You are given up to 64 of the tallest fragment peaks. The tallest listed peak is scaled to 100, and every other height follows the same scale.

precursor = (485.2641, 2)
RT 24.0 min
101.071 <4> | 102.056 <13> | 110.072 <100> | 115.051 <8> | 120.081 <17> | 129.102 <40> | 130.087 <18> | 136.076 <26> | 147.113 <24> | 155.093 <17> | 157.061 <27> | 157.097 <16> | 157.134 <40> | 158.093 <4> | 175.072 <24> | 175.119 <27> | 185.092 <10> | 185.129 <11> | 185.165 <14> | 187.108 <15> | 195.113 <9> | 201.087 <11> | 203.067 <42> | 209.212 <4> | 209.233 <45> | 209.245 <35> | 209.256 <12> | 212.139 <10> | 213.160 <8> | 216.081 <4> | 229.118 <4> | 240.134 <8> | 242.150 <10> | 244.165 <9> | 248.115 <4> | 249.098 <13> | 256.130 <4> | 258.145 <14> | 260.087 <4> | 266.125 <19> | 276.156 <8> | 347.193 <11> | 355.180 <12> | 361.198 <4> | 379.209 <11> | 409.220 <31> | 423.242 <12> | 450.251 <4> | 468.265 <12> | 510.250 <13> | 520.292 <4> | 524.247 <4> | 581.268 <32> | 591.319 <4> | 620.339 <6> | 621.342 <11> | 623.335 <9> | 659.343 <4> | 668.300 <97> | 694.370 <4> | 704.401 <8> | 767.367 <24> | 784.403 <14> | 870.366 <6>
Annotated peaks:
H immonium	110.072
y1-H2O	129.102
y1	147.113
b2	266.125
y1-NH3	130.087
y2-H2O	258.145
E immonium	102.056
b4	510.250
b2-NH3	249.098
b3	379.209
y3	347.193
b5	623.335
y2	276.156
y6	704.401
b2-H2O	248.115
b3-H2O	361.198
Q immonium	101.071
b6	694.370
y5	591.319
Peptide call: HQLMLAEK [0.99]
Modifications: none
Chemical formula: C42H72N12O12S
Error: +2.4 ppm
Bond coverage: 6 of 7
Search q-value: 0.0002
Stretches of unproven order: H1-Q2

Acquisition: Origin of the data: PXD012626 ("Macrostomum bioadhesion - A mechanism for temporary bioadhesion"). Sample species: Macrostomum lignano. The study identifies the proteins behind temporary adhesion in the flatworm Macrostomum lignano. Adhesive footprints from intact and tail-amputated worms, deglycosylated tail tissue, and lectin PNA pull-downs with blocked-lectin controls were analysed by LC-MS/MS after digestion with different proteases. Sample details: strain: DV1; material: tail tissue; extract: deglycosylated. Proteins were cut into peptides with trypsin. Note that the data were acquired on Q Exactive with HCD fragmentation.